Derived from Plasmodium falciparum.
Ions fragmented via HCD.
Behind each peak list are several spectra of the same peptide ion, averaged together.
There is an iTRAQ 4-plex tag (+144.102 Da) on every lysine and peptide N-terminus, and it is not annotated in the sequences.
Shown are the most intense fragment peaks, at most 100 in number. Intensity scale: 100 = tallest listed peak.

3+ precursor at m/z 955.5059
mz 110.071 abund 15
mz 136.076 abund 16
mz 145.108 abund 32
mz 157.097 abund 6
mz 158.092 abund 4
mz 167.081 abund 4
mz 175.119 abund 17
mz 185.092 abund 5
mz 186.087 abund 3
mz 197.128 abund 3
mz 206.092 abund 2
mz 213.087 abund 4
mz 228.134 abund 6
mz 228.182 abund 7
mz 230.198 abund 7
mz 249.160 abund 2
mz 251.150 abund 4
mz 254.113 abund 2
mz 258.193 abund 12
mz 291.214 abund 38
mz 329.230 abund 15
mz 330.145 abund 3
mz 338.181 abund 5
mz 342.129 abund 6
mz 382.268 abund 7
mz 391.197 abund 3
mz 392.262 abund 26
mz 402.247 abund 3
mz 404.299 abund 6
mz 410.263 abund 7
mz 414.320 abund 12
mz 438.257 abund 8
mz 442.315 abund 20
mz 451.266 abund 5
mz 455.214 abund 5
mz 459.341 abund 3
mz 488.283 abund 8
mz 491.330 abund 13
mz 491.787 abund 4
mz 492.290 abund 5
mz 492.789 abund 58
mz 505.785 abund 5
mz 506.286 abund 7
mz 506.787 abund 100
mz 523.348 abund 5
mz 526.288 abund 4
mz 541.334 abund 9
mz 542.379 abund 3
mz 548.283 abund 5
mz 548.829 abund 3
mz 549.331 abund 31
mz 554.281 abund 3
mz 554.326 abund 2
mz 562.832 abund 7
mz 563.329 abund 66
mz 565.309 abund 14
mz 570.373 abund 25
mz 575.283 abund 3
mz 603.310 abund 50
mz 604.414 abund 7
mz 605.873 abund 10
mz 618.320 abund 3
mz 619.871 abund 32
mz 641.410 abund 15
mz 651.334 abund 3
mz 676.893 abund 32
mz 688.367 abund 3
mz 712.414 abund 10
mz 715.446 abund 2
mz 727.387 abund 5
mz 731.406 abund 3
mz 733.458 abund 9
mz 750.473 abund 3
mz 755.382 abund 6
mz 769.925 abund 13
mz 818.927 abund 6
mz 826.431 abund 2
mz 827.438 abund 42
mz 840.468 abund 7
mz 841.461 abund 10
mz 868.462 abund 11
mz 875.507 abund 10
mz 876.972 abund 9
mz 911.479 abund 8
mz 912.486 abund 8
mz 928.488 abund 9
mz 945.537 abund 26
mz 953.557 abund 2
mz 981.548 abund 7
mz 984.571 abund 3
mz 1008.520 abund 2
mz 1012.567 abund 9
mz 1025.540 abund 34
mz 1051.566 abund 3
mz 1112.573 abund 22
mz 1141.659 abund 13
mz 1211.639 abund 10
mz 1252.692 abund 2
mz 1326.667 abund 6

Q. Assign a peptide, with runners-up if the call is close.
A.
- ITEDKHLINADDVSPSYINLYR: almost certain, 99%

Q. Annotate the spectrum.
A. [(110.071, "H immonium"), (136.076, "Y immonium"), (145.108, "tag ion"), (157.097, "int(SP-CO)"), (158.092, "y1-NH3"), (167.081, "int(SP-H2O)"), (175.119, "y1"), (185.092, "int(SP)"), (186.087, "int(NA)"), (228.134, "int(IN)"), (230.198, "a1"), (251.150, "int(HL)"), (258.193, "b1"), (338.181, "y2"), (382.268, "int(KH-CO)"), (391.197, "int(YIN)"), (410.263, "int(KH)"), (438.257, "b5++"), (451.266, "y3"), (488.283, "b3"), (506.787, "b6++"), (523.348, "int(KHL)"), (548.283, "y4-NH3"), (554.326, "b7-H2O++"), (563.329, "b7++"), (565.309, "y4"), (575.283, "int(PSYIN)"), (603.310, "b4"), (618.320, "int(TEDK)"), (619.871, "b8++"), (676.893, "b9++"), (688.367, "int(PSYINL)"), (712.414, "b10++"), (769.925, "b11++"), (818.927, "b12-NH3++"), (827.438, "b12++"), (841.461, "y6"), (868.462, "b13-NH3++"), (875.507, "b5"), (876.972, "b13++"), (928.488, "y7"), (984.571, "a6"), (1008.520, "y8-NH3"), (1012.567, "b6"), (1025.540, "y8"), (1112.573, "y9"), (1211.639, "y10"), (1326.667, "y11")]

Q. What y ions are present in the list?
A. y1, y2, y3, y4, y6, y7, y8, y9, y10 and y11.

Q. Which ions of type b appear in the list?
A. b1, b3, b4, b5, b6, b7, b8, b9, b10, b11, b12 and b13.

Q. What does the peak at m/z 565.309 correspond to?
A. m/z 565.309 is assigned as y4, that is, the last 4 residues (NLYR), charge 1+.